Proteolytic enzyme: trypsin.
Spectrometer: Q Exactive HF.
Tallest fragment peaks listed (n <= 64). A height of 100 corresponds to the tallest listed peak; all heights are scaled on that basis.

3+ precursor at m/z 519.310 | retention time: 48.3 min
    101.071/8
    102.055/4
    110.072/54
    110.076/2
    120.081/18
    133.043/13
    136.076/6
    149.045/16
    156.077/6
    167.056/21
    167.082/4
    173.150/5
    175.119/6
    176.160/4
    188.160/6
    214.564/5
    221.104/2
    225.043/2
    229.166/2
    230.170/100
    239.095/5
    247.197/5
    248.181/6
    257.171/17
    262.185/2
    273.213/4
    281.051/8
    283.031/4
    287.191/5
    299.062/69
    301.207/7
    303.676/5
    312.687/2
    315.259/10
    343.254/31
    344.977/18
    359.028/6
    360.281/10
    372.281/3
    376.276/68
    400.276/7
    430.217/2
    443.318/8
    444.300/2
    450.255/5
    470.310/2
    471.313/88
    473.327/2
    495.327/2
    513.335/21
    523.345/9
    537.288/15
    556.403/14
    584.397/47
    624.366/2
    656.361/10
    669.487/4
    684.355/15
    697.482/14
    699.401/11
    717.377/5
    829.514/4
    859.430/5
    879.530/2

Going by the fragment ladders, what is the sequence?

Neutral mass 1554.908 Da (precursor m/z 519.310, 3+).

In the y series, reading runs from the C-terminus and begins at water plus a proton (19.018):
y1 376.276: +357.258 = K(+229.16)
y2 513.335: +137.059 = H
y(n) 699.401: +186.066 = a gap, perhaps W, or A + D, or E + G
y(n) 859.430: +160.029 = C(+57.02)
Remaining mass between the last y ion and MH+: 696.49 = a stretch that the mass alone does not identify

b ions read from the N-terminal end; the starting point is a proton (1.007):
b1 343.254: +342.247 = L/I with the terminal +229.16
b2 471.313: +128.059 = Q
b3 584.397: +113.084 = L/I
b4 697.482: +113.085 = L/I

Reading, N- to C-terminus: (+229.16)-LQLLC(+57.02)[gap 186.066]HK(+229.16) (unresolved stretches are given as masses). L = Leu or Ile.

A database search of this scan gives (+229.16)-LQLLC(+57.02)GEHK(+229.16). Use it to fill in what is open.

GE weighs 186.064, for the gap of 186.066.
Whole peptide: calculated 1554.896 Da, measured 1554.908.

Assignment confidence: 0.99
Marked peaks: 376.276 (y(1) +K(+229.16)) | 513.335 (y(2) +H) | 257.171 (y(2)^2) | 699.401 (y(4) +GE) | 859.430 (y(5) +C(+57.02)) | 430.217 (y(5)^2) | 343.254 (b(1) +(+229.16)-L) | 471.313 (b(2) +Q) | 584.397 (b(3) +L) | 697.482 (b(4) +L) | 495.327 (y(2)-H2O) | 624.366 (y(3)-H2O) | 312.687 (y(3)-H2O^2) | 315.259 (a(1)) | 443.318 (a(2)) | 556.403 (a(3)) | 669.487 (a(4)) | 101.071 (immonium Q) | 102.055 (immonium E) | 110.072 (immonium H) | 133.043 (immonium C(cam)) | 230.170 (intact tag)